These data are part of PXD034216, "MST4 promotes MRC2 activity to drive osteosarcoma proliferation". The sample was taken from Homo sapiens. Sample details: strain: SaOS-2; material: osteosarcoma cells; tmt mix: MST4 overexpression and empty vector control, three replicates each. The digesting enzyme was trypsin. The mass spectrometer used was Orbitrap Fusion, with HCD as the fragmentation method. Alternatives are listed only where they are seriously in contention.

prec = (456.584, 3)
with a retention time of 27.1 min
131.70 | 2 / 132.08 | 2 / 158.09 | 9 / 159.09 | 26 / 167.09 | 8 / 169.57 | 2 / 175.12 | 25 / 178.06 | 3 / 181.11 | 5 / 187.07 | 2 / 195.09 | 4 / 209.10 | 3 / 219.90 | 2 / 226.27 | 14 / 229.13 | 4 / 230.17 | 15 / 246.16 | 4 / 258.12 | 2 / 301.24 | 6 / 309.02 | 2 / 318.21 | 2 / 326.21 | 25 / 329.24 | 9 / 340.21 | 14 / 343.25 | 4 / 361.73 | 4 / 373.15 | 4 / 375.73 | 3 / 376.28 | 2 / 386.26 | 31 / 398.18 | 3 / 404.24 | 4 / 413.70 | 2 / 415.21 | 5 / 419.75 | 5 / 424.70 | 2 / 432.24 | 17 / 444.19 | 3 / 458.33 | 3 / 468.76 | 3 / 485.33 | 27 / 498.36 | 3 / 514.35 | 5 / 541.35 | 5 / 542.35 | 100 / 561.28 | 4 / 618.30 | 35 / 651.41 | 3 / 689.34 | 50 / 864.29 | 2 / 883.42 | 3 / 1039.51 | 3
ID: [TMT6plex]-VGVGHAGEWAR
Match probability: 99%
Elemental formula: C58[13C]4H95N18[15N]O16; Monoisotopic mass: 1366.7309 Da; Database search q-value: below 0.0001; From protein: DNA-3-methyladenine glycosylase (MPG, P29372); Protein positions: 262-272; Residues the ladder does not order: none
Labelled peaks: 158.09: y(1)-NH3; 159.09: immonium W; 167.09: int. GH-CO; 175.12: y(1); 181.11: int. HA-CO; 187.07: int. GE; 195.09: int. GH; 209.10: int. HA; 229.13: y(2)-NH3; 230.17: whole tag; 246.16: y(2); 301.24: a(1); 329.24: b(1); 340.21: b(5)(2+); 373.15: int. GEW; 375.73: b(6)(2+); 386.26: b(2); 404.24: b(7)(2+); 413.70: y(7)(2+); 415.21: y(3)-NH3; 432.24: y(3); 444.19: int. AGEW; 468.76: b(8)(2+); 485.33: b(3); 542.35: b(4); 561.28: y(4); 618.30: y(5); 689.34: y(6); 883.42: y(8); 1039.51: y(10)